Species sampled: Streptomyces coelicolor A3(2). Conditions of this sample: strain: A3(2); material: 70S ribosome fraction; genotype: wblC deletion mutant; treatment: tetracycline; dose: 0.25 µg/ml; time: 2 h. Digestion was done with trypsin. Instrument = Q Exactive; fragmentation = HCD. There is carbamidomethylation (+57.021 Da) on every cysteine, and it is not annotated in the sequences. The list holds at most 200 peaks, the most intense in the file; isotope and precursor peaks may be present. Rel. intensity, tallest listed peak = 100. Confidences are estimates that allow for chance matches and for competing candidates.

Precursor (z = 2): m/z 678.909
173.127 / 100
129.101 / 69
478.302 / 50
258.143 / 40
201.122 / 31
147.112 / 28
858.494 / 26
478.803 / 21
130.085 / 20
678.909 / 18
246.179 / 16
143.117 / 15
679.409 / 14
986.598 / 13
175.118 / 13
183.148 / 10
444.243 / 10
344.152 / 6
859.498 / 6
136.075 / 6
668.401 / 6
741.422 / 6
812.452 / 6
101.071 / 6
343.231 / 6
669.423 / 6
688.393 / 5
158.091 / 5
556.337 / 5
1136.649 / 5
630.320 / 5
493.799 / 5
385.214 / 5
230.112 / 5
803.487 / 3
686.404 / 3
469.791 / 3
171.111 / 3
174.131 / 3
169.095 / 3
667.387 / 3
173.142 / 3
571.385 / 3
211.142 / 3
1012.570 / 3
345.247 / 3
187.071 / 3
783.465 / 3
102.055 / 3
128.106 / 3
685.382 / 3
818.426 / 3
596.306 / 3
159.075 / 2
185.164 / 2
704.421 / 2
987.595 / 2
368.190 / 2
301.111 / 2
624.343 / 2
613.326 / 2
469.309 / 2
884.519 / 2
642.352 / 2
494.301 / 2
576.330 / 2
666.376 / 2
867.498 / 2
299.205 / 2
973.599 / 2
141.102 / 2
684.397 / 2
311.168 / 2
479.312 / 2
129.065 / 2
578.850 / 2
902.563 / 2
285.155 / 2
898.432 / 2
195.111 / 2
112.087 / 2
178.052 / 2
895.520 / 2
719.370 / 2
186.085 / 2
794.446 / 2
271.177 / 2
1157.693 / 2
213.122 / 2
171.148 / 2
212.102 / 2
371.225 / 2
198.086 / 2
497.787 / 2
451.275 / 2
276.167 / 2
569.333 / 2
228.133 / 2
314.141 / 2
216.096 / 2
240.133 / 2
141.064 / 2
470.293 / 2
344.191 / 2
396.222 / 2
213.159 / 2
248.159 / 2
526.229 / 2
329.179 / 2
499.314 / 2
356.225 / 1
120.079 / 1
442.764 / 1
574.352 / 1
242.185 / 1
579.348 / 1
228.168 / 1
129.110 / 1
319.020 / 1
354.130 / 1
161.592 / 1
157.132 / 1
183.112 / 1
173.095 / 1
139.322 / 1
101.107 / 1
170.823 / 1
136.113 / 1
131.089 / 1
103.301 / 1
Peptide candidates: {"SLGLKGINTQVVK": "high"}
Mods: none; Chemical formula: C60H109N17O18; Theoretical neutral mass: 1355.8136 Da; Intensity explained: 64%; Bond coverage: 11 of 12; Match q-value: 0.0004; Protein: Large ribosomal subunit protein uL30 (rpmD, P46789); Protein's organism: Streptomyces coelicolor; Precursor neutral mass: 1355.803 Da
Explained peaks: 101.07 imm(Q); 101.11 imm(K); 129.10 y1-H2O; 130.09 y1-NH3; 131.09 y1-NH3 M+1; 143.12 LG-CO internal; 147.11 y1; 171.11 LG internal; 173.13 a2; 174.13 a2 M+1; 183.11 b2-H2O; 198.09 NT-H2O internal; 201.12 b2; 212.10 TQ-H2O internal; 216.10 NT internal; 228.13 IN internal; 228.17 y2-H2O; 230.11 TQ internal; 240.13 b3-H2O; 242.19 LK internal; 246.18 y2; 258.14 b3; 285.16 GIN internal; 299.21 GLK internal; 311.17 INT-H2O internal; 329.18 INT internal; 343.23 a4; 344.15 NTQ internal; 345.25 y3; 356.23 GLKG internal; 371.23 b4; 442.76 b9^2; 493.80 y9^2; 494.30 y9^2 M+1; 497.79 b10-H2O^2; 556.34 b6; 574.35 y5; 578.85 y11^2; 579.35 y11^2 M+1; 669.42 b7; 678.91 p^2; 679.41 p^2 M+1; 688.39 y6; 783.47 b8; 858.49 y8; 859.50 y8 M+1; 884.52 b9; 986.60 y9; 987.60 y9 M+1; 1012.57 b10